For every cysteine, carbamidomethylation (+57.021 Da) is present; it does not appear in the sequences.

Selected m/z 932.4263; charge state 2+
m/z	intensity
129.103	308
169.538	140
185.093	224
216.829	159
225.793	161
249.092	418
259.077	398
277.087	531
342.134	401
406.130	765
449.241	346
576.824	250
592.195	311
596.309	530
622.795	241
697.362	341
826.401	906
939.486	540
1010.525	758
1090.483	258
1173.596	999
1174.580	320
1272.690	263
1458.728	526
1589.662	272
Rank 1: M(+15.99)EEGEVYAIETFGSTGK
Confidence: high, 99%
Theoretical neutral mass: 1862.8244 Da
Precursor error: +7.3 ppm
Explained intensity: 78%
Backbone bonds with an ion: 10 of 16
Identified fragments: 129.103 -> y1-H2O; 249.092 -> a2; 259.077 -> b2-H2O; 277.087 -> b2; 342.134 -> b3-CH4SO; 406.130 -> b3; 449.241 -> y5; 592.195 -> b5; 596.309 -> y6; 697.362 -> y7; 826.401 -> y8; 939.486 -> y9; 1010.525 -> y10; 1173.596 -> y11; 1458.728 -> y14

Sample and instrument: The proteins were cleaved with trypsin. Measured on Q Exactive.